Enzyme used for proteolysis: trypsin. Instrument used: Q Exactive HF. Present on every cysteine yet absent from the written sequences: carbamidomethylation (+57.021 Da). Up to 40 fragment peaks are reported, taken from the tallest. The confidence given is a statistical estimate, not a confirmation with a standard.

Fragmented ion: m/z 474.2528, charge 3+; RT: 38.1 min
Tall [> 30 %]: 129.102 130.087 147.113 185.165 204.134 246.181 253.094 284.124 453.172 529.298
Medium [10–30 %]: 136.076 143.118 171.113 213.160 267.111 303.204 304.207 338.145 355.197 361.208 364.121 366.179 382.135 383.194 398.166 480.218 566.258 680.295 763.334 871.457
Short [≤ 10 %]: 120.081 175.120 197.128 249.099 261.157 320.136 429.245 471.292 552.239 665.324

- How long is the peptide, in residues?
  It has 13 residues.

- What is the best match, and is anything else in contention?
  LVAEHDINPADVK (confidence 99%)

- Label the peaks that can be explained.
  a2: 185.165
y1-H2O: 129.102
y1: 147.113
int(PAD): 284.124
y2: 246.181
y1-NH3: 130.087
int(AEHD): 453.172
y5: 529.298
int(HDIN): 480.218
b2: 213.160
int(AEH): 338.145
y3: 361.208
int(PADV): 383.194
y8: 871.457
int(EHD): 382.135
int(HDI): 366.179
int(NPAD): 398.166
b6: 665.324
int(AEH-H2O): 320.136

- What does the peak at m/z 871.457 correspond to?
  You are looking at y8 at m/z 871.457, which corresponds to the last 8 residues (DINPADVK), charge 1+.

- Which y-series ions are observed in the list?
  y1, y2, y3, y5 and y8.

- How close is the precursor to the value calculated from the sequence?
  Compared with the calculated m/z (474.2525), the error amounts to +0.5 ppm.

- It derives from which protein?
  Dihydrolipoyllysine-residue succinyltransferase component of 2-oxoglutarate dehydrogenase complex (sucB, B4ESR0, Proteus mirabilis), residues 121 to 133.